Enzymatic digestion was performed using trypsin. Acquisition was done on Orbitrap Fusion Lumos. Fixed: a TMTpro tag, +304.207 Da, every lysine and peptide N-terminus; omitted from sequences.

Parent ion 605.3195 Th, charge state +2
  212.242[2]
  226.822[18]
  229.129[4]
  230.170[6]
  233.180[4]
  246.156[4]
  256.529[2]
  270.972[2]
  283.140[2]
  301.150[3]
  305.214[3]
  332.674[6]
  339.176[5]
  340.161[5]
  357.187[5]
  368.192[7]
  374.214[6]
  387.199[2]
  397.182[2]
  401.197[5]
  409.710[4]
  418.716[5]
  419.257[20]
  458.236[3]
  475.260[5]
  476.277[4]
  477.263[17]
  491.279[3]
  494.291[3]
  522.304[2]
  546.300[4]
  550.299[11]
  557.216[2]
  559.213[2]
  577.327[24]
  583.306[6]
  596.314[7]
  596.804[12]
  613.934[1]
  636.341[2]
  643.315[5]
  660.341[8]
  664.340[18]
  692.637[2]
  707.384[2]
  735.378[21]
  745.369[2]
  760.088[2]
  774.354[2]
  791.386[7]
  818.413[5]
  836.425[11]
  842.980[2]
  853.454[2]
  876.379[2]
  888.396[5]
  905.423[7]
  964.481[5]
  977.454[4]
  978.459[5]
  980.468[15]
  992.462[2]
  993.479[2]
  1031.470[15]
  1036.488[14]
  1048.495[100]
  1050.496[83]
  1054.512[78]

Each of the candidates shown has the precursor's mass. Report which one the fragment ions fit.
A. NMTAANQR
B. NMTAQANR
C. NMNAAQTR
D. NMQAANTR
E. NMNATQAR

E
Matched b and y fragment ions: 4 for A, 4 for B, 8 for C, 4 for D and 12 for E.

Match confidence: secure
Fragment annotation: y_2-NH3 = 229.13, y_2 = 246.16, int ATQ-H2O = 283.14, int ATQ = 301.15, whole tag = 305.21, y_3-NH3 = 357.19, y_3 = 374.21, b_1 = 419.26, y_4-NH3 = 458.24, y_4 = 475.26, a_2 = 522.30, y_5 = 546.30, b_2 = 550.30, parent-H2O^2+ = 596.31, parent-NH3^2+ = 596.80, a_3 = 636.34, y_6-NH3 = 643.32, y_6 = 660.34, b_3 = 664.34, a_4 = 707.38, b_4 = 735.38, y_7-NH3 = 774.35, y_7 = 791.39, b_5-H2O = 818.41, b_5 = 836.43, b_6 = 964.48